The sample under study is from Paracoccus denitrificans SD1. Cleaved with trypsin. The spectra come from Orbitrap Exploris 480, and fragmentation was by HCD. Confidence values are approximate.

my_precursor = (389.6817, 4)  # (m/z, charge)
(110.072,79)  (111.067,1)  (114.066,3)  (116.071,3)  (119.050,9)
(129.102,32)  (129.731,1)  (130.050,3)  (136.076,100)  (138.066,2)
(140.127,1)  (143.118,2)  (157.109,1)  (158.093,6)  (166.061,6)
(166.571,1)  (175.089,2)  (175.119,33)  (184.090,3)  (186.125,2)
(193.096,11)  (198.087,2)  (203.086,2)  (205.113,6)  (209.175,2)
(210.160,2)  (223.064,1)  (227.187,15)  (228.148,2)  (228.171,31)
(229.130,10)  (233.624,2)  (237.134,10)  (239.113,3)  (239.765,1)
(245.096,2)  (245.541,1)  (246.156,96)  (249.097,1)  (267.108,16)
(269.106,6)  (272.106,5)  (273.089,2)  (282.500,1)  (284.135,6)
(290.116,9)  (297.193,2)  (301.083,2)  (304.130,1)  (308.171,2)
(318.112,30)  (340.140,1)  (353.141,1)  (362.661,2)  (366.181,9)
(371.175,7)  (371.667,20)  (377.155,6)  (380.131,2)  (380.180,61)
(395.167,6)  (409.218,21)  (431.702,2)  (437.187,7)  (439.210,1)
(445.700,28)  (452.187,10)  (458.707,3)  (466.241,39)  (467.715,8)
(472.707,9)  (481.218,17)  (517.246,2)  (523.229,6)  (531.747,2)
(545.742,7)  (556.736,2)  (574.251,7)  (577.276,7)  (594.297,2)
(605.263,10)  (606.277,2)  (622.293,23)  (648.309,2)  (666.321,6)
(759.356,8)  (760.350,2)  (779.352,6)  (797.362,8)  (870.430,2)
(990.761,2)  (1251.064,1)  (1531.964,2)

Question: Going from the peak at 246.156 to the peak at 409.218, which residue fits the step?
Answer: The observed gap, 163.062, agrees with the residue mass of tyrosine (Y), 163.063.

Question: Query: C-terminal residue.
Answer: Arginine, i.e. R.

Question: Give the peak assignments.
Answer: 136.076 (immonium Y) | 246.156 (y2) | 110.072 (immonium H) | 380.180 (b7 2+) | 466.241 (y4) | 175.119 (y1) | 445.700 (b8 2+) | 622.293 (b6) | 409.218 (y3) | 371.667 (b7-NH3 2+) | 481.218 (b9 2+) | 267.108 (b2) | 229.130 (y2-NH3) | 605.263 (b6-NH3) | 452.187 (b4) | 237.134 (internal-VH) | 472.707 (b9-NH3 2+) | 797.362 (y7) | 467.715 (y8 2+) | 759.356 (b7) | 574.251 (b11 2+) | 437.187 (b8-NH3 2+) | 371.175 (b7-H2O 2+) | 577.276 (y5-H2O) | 545.742 (b10 2+) | 779.352 (y7-H2O) | 523.229 (b5) | 158.093 (y1-NH3) | 205.113 (y3 2+) | 666.321 (y6) | 269.106 (internal-HM) | 377.155 (b3-H2O) | 395.167 (b3) | 458.707 (y8-H2O 2+) | 239.113 (a2) | 594.297 (a6) | 198.087 (b3 2+) | 175.089 (internal-MA-CO) | 308.171 (internal-AVH) | 517.246 (y9 2+) | 233.624 (y4 2+) | 648.309 (y6-H2O) | 203.086 (internal-MA) | 439.210 (internal-AVHM) | 249.097 (b2-H2O) | 157.109 (y1-H2O)

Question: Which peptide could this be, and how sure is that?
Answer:
1. HEQGAVHMAEGYAR	very strong

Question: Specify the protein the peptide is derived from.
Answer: Acetolactate synthase (Pden_2169, A1B417), residues 42 to 55.

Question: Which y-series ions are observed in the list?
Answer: y1, y2, y3, y4, y6, y7, y8 and y9.